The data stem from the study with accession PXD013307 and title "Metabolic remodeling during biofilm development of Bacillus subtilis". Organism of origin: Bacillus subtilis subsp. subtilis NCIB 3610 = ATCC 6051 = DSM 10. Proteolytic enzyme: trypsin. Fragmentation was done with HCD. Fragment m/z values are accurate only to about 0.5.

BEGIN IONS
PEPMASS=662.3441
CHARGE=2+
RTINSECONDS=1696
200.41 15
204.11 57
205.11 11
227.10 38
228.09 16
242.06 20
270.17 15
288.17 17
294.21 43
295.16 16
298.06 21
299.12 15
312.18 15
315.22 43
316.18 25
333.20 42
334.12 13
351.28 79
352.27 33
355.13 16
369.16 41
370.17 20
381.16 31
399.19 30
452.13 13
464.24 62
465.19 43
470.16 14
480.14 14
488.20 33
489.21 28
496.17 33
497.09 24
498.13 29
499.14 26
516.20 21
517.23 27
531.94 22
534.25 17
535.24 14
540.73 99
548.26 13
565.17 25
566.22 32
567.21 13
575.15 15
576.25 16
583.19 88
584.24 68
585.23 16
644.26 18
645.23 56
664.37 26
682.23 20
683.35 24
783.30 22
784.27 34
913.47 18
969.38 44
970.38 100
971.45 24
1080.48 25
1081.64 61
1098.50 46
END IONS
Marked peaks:
m/z 204.11: y2
m/z 227.10: b2
m/z 333.20: y3
m/z 355.13: b3
m/z 496.17: y4
m/z 565.17: y5-H2O
m/z 583.19: y5
m/z 682.23: y6
m/z 783.30: y7
m/z 969.38: y9
Proposed sequence: LLQGETVSYEGK (confidence 99%)
Elemental formula: C58H94N14O21
Bond coverage: 8 of 11
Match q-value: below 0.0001
Protein's organism: Bacillus subtilis